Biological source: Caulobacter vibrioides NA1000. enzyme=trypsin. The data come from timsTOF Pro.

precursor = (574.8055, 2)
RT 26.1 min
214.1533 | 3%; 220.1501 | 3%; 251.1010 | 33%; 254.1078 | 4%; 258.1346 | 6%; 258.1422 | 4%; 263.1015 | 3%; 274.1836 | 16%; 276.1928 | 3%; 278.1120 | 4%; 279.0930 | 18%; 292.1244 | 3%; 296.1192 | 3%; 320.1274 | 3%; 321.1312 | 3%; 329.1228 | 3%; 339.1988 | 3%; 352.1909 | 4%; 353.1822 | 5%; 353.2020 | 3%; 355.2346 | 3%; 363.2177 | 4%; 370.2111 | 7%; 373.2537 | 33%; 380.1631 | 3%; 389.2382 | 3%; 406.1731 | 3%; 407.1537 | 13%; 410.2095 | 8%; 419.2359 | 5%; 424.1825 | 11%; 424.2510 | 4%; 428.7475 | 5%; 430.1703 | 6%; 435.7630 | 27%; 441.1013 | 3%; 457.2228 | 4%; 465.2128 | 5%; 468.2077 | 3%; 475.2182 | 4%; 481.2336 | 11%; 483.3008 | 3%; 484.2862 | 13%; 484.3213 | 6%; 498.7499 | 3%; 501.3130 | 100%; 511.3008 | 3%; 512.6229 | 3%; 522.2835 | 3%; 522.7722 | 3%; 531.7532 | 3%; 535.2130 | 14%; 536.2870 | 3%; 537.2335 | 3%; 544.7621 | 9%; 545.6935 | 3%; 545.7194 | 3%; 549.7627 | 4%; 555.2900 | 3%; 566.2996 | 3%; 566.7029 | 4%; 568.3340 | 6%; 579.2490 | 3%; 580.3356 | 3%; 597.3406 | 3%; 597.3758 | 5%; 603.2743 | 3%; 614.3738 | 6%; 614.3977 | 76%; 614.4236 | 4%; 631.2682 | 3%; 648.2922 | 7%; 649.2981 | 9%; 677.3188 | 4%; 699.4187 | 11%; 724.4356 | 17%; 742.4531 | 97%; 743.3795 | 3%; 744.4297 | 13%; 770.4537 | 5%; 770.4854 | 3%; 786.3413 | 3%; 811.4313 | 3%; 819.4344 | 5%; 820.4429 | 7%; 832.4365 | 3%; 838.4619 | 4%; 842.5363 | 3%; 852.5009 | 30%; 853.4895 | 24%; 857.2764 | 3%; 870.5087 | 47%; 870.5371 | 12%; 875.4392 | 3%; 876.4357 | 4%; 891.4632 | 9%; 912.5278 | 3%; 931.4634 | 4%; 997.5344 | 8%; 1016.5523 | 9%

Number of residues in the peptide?
The peptide is 9 residues long.

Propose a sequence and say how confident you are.
DYQQLQVVR - 99%

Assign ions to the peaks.
251.1010 a(2); 274.1836 y(2); 279.0930 b(2); 363.2177 y(6)-NH3^2; 373.2537 y(3); 407.1537 b(3); 435.7630 y(7)^2; 483.3008 y(4)-H2O; 484.2862 y(4)-NH3; 501.3130 y(4); 535.2130 b(4); 566.2996 precursor-NH3^2; 597.3758 y(5)-NH3; 614.3977 y(5); 631.2682 b(5)-NH3; 648.2922 b(5); 742.4531 y(6); 853.4895 y(7)-NH3; 870.5087 y(7); 875.4392 b(7); 1016.5523 y(8)-NH3

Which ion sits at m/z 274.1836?
Identity of m/z 274.1836: y(2) - the last 2 residues (VR), charge 1+.

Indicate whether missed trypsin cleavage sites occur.
None.